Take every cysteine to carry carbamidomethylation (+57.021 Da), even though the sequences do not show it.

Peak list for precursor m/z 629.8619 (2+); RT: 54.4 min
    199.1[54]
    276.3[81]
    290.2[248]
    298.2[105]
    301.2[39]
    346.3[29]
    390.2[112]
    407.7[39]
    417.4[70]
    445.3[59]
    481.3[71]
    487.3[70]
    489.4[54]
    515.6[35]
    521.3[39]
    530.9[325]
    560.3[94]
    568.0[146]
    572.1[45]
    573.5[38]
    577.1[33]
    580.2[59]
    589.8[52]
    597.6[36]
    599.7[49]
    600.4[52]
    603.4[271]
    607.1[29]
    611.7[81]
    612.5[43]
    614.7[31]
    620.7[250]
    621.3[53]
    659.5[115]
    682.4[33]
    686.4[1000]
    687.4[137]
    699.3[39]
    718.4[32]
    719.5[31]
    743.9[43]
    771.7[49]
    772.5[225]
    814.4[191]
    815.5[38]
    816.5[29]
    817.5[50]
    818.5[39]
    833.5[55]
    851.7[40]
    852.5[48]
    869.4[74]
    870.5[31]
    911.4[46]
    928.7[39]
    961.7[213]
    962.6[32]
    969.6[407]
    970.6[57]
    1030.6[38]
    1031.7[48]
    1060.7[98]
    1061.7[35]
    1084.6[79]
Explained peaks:
- y6, 686.4
- b9, 969.6
- y9²⁺, 530.9
- precursor-H2O²⁺, 620.7
- y2, 290.2
- y8, 961.7
- y7, 814.4
- y6+i, 687.4
- b3, 298.2
- y9, 1060.7
- b10, 1084.6
- y8²⁺, 481.3
- a4, 417.4
- b4, 445.3
- b9+i, 970.6
- y7²⁺, 407.7
- y7+i, 815.5
- b5, 573.5
- y9+i, 1061.7
- y8+i, 962.6
Call: VVVFKPAIDDR
Certainty: 99%
Modifications: none; Calculated monoisotopic mass: 1257.7081 Da; Error: +0.9 ppm; Explained intensity: 56%; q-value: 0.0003; Observed mass: 1257.709 Da; Order taken from the database: P6-D9

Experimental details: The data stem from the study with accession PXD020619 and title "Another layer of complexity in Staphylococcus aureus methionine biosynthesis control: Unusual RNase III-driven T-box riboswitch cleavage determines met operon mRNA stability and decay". Species of origin: Staphylococcus aureus subsp. aureus str. Newman. The proteins underwent trypsin digestion. Note that fragmentation was by CID. Fragments were measured at unit resolution, so match them within 0.5 m/z.